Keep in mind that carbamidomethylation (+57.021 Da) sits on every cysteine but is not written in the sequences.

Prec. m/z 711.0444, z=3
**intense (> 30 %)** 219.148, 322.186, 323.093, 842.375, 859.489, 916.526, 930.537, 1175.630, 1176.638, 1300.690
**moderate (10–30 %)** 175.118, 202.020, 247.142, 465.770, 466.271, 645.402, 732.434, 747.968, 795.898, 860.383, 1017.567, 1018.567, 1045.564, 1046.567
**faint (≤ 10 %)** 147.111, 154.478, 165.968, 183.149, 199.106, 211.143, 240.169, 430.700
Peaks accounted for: y1 +R (175.118), y5 (645.402), y6 +S (732.434), y8 +PT (930.537), y8++ (465.770), y9 +D (1045.564), b9 (860.383), b9++ (430.700), b9-H2O (842.375), y9 13C (1046.567)
Best candidate: ATHTAGGYTIIDPTSPIFLR
Posterior probability: 90%
Runners-up: none
Modified residues: none; Molecular formula: C97H151N25O29; Monoisotopic mass: 2130.1110 Da; Error: +0.2 ppm; Order taken from the database: A1-T9, P13-T14, P16-L19

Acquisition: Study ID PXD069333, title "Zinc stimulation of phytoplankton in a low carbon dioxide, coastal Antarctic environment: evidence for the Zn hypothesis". Conditions of this sample: organism: marine phytoplankton community (marine metagenome); material: seawater particulate biomass on GFF filter; setting: coastal Antarctic surface ocean, shipboard incubation. Proteolysis was carried out with trypsin. Measurements were performed with Orbitrap Fusion as the instrument.